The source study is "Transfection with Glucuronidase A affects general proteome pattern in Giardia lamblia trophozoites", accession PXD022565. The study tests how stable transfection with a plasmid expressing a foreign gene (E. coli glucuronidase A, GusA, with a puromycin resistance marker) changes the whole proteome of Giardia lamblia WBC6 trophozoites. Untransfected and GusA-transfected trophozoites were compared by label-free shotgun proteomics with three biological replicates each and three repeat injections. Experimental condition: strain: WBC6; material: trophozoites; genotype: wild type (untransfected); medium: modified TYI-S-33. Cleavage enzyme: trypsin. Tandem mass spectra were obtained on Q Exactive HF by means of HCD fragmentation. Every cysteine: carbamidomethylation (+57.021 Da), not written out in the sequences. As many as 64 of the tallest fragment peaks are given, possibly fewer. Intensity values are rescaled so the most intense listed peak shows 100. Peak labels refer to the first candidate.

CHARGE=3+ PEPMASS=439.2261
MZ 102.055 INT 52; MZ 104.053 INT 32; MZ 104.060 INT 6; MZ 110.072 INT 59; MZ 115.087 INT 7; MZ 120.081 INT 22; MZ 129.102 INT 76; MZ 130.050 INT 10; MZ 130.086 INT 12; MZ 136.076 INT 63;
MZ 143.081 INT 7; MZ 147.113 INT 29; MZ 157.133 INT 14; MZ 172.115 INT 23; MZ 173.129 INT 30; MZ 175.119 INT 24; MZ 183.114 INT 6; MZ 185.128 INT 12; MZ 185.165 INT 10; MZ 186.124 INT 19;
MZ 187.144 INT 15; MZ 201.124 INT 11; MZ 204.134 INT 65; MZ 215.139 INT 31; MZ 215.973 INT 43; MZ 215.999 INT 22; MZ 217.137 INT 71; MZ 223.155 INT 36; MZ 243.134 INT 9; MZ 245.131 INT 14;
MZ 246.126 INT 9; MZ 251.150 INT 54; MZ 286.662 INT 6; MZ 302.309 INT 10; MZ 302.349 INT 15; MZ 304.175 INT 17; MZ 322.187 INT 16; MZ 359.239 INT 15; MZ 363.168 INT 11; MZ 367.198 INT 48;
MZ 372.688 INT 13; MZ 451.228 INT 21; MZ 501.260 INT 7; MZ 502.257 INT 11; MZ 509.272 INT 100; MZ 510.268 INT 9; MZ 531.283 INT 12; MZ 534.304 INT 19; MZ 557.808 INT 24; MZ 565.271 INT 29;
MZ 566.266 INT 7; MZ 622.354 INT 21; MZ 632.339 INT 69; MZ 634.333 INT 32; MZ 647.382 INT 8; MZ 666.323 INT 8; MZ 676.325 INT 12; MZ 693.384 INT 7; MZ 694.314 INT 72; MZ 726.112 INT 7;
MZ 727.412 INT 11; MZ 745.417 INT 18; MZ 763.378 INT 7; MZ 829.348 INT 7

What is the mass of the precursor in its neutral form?
Evaluating 3 × (m/z − 1.00728) gives 1314.656 Da.

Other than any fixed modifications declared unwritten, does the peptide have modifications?
No modifications to list.

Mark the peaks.
509.27: y5, 129.10: y1-H2O, 694.31: b6, 204.13: y2, 136.08: imm(Y), 110.07: imm(H), 251.15: b2, 102.06: imm(E), 367.20: y3, 223.16: a2, 215.14: int EI-CO, 565.27: b5, 147.11: y1, 451.23: b4, 622.35: y6, 186.12: y2-H2O, 304.18: b3-H2O, 322.19: b3, 157.13: int IA-CO, 130.09: y1-NH3, 185.13: int IA, 363.17: int AAYG, 243.13: int EI, 666.32: a6, 115.09: int AA-CO, 143.08: int AA

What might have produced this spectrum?
#1 HIAENEIAAYGK [99%]

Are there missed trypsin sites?
None present.